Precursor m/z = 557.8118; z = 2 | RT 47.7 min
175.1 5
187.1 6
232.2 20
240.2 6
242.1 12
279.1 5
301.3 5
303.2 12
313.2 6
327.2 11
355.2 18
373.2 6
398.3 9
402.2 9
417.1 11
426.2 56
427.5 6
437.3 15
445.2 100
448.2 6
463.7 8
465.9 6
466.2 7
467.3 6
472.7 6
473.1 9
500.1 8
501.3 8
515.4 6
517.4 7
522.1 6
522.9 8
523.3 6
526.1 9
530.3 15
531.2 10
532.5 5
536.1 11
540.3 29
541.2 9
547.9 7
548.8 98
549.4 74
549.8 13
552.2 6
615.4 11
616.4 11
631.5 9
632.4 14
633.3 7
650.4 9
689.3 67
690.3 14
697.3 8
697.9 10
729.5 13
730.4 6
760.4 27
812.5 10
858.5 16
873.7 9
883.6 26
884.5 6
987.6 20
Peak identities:
175.1  y1
232.2  y2
303.2  y3
402.2  y4
632.4  y6
689.3  y7
760.4  y8
437.3  y9 2+
242.1  b3
355.2  b4
426.2  b5
812.5  b9
883.6  b10
615.4  y6-NH3
466.2  b6-NH3
327.2  a4
398.3  a5
548.8  precursor-H2O 2+
633.3  y6 isotope
690.3  y7 isotope
884.5  b10 isotope
Assignment: AVALAGTEVAGR [0.99]
Modified residues: none
Calculated monoisotopic mass: 1113.6142 Da
Error: -4.6 ppm
Share of listed intensity explained: 46%
Cleavages seen: 8 of 11
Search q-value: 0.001
Protein's organism: Prymnesium parvum
Measured neutral mass: 1113.609 Da
Residues whose order the peaks leave open: A1-A3, T7-E8

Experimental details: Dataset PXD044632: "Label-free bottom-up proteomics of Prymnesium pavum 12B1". Sample organism: Prymnesium parvum. Experimental condition: strain: 12B1; material: lyophilized cell pellet; extract: tryptic peptides (urea/SDS lysate). Digested with trypsin. Fragment spectra were generated by CID and measured on Orbitrap Fusion. Fragments were measured at unit resolution, so match them within 0.5 m/z.